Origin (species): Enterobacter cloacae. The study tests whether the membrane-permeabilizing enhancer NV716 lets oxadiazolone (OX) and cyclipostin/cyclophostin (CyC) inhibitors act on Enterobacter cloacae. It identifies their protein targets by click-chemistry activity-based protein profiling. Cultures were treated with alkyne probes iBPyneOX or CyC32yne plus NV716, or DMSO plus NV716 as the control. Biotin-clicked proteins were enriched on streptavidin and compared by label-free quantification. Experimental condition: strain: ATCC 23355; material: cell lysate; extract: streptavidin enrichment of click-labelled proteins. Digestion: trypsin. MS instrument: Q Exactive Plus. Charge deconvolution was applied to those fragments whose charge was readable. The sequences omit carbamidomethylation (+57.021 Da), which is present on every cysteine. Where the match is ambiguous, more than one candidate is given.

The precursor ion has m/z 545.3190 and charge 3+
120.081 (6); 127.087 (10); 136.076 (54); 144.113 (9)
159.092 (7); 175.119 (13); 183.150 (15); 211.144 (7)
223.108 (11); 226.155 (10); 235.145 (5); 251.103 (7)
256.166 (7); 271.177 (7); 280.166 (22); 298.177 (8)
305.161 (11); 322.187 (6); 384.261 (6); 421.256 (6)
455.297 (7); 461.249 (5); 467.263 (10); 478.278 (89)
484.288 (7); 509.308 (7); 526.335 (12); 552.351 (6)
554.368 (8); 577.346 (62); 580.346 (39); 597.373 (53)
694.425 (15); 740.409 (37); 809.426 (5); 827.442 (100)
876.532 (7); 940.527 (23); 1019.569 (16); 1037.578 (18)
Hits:
* [+43.0058]-KVIAAAPLSYVGVFR: fair
* K[+43.0058]VIAAAPLSYVGVFR: speculative
Positional isomers that this scan does not fully resolve.
Neutral mass: 1632.935 Da
Labelled peaks, taking the likeliest candidate: y7 = 827.442; y4 = 478.278; y5 = 577.346; Y immonium = 136.076; b6 = 597.373; b6-NH3 = 580.346; y6 = 740.409; y8 = 940.527; int(PLS-H2O) = 280.166; y9 = 1037.578; y9-H2O = 1019.569; b7 = 694.425; int(PL-CO) = 183.150; y1 = 175.119; b5 = 526.335; y2-NH3 = 305.161; int(SY-CO) = 223.108; b2-H2O 2+ = 127.087; a1 = 144.113; int(PLS) = 298.177; b2 = 271.177; int(PL) = 211.144; b9-H2O = 876.532; b4 = 455.297; int(IAA) = 256.166; b5-NH3 = 509.308; int(SY) = 251.103; F immonium = 120.081; y3 = 421.256; y2 = 322.187; b3 = 384.261; y7-H2O = 809.426; y4-NH3 = 461.249